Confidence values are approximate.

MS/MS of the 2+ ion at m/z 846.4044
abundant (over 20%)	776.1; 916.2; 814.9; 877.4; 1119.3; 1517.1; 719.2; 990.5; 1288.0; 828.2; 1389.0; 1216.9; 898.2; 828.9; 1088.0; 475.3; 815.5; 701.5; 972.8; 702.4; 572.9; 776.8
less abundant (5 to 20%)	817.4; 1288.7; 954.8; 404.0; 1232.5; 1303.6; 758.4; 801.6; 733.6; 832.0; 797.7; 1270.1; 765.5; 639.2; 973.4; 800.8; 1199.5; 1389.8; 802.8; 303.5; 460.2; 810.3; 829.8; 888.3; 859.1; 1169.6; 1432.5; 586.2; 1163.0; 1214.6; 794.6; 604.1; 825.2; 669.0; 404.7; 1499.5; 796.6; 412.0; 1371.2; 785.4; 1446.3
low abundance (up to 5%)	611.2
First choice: C[Carbamidomethyl]VEALELTGDEATGAR (prob. 99%)
Mods: carbamidomethylation on C1; Molecular formula: C68H114N20O28S; Calculated mass: 1690.7832 Da; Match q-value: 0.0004; Protein: Chaperonin GroEL (groEL, A0A2T5I8C0); Organism: Trichococcus patagoniensis; Order not fixed by the main ion series: C1-V2, T13-R16
Peak labels:
404.0,y4
475.3,y5
604.1,y6
719.2,y7
776.1,y8
877.4,y9
990.5,y10
1119.3,y11
1232.5,y12
1303.6,y13
1432.5,y14
460.2,b4
815.5,b7
916.2,b8
973.4,b9
1288.7,b12
586.2,y6-18
758.4,y8-18
1214.6,y12-18
1199.5,b11-18
1499.5,b15-18
888.3,a8

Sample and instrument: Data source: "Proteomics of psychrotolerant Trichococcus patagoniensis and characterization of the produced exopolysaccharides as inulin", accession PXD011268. The biological source of the sample is Trichococcus patagoniensis. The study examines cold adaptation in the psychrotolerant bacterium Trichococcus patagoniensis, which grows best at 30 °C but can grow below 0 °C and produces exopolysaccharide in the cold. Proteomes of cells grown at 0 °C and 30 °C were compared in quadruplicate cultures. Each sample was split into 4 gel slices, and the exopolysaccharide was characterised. Digestion was done with trypsin. These are CID spectra acquired on LTQ Orbitrap. MS2 resolution: low (0.5 m/z tolerance).